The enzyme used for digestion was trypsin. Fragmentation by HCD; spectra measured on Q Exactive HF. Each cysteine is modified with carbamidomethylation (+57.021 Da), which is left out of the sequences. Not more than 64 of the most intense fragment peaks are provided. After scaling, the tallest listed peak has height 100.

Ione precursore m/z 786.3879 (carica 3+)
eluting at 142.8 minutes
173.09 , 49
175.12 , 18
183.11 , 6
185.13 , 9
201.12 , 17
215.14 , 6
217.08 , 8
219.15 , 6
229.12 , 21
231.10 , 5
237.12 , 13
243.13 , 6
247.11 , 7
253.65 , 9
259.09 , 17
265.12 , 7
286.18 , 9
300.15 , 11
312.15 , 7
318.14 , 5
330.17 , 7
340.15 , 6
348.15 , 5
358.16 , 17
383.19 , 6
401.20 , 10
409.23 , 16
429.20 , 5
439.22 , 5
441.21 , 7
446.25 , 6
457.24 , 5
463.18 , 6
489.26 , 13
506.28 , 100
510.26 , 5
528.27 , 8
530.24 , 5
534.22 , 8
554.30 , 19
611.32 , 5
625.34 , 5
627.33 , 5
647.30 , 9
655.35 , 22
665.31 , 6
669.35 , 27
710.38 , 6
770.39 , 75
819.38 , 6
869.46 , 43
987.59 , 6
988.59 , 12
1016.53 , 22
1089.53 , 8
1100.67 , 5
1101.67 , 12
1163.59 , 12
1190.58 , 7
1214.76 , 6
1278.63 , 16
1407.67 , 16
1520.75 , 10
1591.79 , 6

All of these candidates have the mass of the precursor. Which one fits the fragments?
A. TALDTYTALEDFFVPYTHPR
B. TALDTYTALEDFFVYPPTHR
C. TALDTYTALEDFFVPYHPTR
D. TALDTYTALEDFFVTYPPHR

Best fit: D

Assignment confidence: high
Interpreted peaks: {"y1": 175.12, "y3": 409.23, "y4": 506.28, "y4^2": 253.65, "y5": 669.35, "y6": 770.39, "y7": 869.46, "y8": 1016.53, "y9": 1163.59, "y10": 1278.63, "y11": 1407.67, "y12": 1520.75, "y13": 1591.79, "b2": 173.09, "b3": 286.18, "b4": 401.20, "b6": 665.31, "y4-NH3": 489.26, "b4-H2O": 383.19, "b6-H2O": 647.30, "b8-H2O": 819.38, "int. VT-H2O": 183.11, "int. AL": 185.13, "int. VT": 201.12, "int. LE-CO": 215.14, "int. DT": 217.08, "int. LD": 229.12, "int. TY-CO": 237.12, "int. LE": 243.13, "int. TY-H2O": 247.11, "int. TY": 265.12, "int. ALD": 300.15, "int. LED-H2O": 340.15, "int. LED": 358.16, "int. ALED": 429.20}